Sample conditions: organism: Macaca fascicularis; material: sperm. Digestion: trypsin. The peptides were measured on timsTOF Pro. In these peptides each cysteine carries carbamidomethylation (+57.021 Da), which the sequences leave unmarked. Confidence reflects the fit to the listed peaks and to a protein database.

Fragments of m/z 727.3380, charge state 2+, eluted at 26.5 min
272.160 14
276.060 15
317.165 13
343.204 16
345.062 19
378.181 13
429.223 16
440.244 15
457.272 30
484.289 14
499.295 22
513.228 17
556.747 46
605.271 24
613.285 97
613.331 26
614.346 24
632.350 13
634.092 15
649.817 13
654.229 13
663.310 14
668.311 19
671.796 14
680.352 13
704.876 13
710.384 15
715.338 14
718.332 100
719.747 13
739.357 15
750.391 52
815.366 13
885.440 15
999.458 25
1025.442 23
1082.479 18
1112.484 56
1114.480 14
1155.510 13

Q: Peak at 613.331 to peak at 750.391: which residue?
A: Peak-to-peak difference 137.060; matches histidine (H), residue mass 137.059.

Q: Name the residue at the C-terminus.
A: Arginine, i.e. R.

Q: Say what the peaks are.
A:
- y(5), 499.295
- y(6) +N, 613.331
- y(7) +H, 750.391
- y(9) +CD, 1025.442
- y(9)^2+, 513.228
- y(10) +S, 1112.484
- y(10)^2+, 556.747
- y(11)^2+ +L, 613.285
- b(4), 429.223
- p-18^2+, 718.332
- internal-CD, 276.060

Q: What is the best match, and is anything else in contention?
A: EVLSCDHNGGLPR
Estimated confidence: 0.99

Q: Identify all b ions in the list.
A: b4.

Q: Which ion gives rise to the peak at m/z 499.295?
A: The peak at m/z 499.295 belongs to y(5), i.e. the last 5 residues (GGLPR), charge 1+.

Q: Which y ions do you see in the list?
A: y5, y6, y7, y9, y10 and y11.

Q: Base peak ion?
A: That's p-18^2+ at m/z 718.332, in other words the whole peptide after loss of water.